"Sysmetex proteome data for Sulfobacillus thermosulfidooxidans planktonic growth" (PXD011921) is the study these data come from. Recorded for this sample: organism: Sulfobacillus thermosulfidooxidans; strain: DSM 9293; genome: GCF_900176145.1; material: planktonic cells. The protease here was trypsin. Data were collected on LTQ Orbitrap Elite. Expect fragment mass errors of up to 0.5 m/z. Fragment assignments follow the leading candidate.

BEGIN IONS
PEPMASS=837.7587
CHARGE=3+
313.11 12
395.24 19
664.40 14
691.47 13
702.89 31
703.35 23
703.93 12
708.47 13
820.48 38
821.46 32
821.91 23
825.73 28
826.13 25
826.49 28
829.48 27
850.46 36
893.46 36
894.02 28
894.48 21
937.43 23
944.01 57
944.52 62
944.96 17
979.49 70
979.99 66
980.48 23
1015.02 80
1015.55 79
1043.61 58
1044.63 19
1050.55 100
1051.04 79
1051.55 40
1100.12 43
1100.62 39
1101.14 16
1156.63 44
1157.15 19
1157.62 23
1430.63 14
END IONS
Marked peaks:
664.40: y(6)
937.43: y(9)
1050.55: y(10)
893.46: y(17)^2
944.01: y(18)^2
979.49: y(19)^2
1015.02: y(20)^2
1100.12: y(22)^2
1156.63: y(23)^2
313.11: b(3)
395.24: b(4)-NH3
708.47: b(8)-H2O
Suggested sequence: QALVAAATSGAPEFFLGTDSAPHPR
ID confidence: 90%
Modified residues: none
Monoisotopic mass: 2510.2554 Da
Share of listed intensity explained: 36%
Bonds covered: 9 of 24
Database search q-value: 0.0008
Measured neutral mass: 2510.254 Da
Order not fixed by the main ion series: Q1-A2, V4-A5, S9-F15, G17-D19, S20-R25